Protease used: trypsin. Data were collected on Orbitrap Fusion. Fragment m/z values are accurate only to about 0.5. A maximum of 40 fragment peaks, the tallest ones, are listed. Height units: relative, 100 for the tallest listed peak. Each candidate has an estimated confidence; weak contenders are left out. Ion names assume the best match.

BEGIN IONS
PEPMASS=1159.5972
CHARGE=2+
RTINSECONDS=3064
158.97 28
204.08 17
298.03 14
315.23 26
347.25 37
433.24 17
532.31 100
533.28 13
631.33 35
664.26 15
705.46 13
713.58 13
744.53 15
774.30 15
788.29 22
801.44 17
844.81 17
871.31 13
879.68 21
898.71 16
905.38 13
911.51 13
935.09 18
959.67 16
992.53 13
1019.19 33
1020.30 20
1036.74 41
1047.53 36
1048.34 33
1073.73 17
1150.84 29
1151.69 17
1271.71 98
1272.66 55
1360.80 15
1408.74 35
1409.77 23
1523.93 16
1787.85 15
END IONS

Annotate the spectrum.
y5 532.31, y12 1271.71, y12+i 1272.66, y18²⁺ 1036.74, y3 347.25, b8 1047.53, y13 1408.74, y6 or b5-NH3 631.33, prec-H2O²⁺ 1150.84, imm(W) 158.97, y13+i 1409.77, y16²⁺ 879.68, y10 1073.73, b3 433.24, y14 1523.93, b11 1360.80, y7 744.53

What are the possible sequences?
* FVWQSFDHPTDTLLVGQSLK (0.99)

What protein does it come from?
EP1-like glycoprotein 1 (At1g78820, Q9ZVA1), residues 157 to 176; the same sequence is also encoded elsewhere (other genes: 3).

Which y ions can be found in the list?
y3, y5, y7, y10, y12, y13, y14, y16 and y18.

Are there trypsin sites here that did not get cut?
None.

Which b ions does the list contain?
b3, b8 and b11.